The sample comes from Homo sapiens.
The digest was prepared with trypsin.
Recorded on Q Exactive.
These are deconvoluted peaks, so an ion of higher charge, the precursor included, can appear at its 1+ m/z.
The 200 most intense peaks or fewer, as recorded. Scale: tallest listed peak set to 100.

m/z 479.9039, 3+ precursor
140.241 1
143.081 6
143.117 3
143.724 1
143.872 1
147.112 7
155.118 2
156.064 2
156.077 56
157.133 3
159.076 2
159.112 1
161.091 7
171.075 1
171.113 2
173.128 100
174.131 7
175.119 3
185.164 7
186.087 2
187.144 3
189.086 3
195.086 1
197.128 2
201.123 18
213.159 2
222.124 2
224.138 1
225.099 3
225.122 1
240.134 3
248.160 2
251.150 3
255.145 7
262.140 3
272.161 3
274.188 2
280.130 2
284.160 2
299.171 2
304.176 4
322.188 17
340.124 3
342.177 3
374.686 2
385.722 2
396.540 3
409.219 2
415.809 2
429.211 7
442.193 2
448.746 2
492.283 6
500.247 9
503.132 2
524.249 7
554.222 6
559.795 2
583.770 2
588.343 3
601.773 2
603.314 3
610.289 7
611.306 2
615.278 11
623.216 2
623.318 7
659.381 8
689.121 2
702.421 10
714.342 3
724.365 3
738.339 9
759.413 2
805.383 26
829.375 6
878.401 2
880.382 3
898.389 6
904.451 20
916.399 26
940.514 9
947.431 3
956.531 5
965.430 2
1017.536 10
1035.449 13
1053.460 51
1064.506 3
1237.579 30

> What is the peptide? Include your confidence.
TVAIHSDVDASSVH (confident, 99%)

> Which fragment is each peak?
  143.117 internal VA-28
  156.077 y(1)
  159.076 internal AS
  171.113 internal VA
  173.128 a(2)
  174.131 a(2) isotope
  201.123 b(2)
  225.099 internal HS
  251.150 internal IH
  255.145 y(2)
  272.161 b(3)
  322.188 internal AIH
  340.124 internal HSD
  342.177 y(3)
  409.219 internal AIHS
  429.211 y(4)
  500.247 y(5)
  583.770 y(11)^2+
  610.289 y(12)-18^2+
  615.278 y(6)
  714.342 y(7)
  724.365 b(7)
  829.375 y(8)
  898.389 y(9)-18
  916.399 y(9)
  1035.449 y(10)-18
  1053.460 y(10)
  1237.579 y(12)

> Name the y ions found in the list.
y1, y2, y3, y4, y5, y6, y7, y8, y9, y10, y11 and y12.

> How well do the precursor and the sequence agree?
The calculated m/z is 479.9038, so the error is +0.2 ppm.

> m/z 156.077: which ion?
Peak at m/z 156.077, assigned y(1): the last residue (H), charge 1+.

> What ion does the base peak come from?
For m/z 173.128, the assignment is a(2): the first 2 residues (TV), charge 1+, minus CO.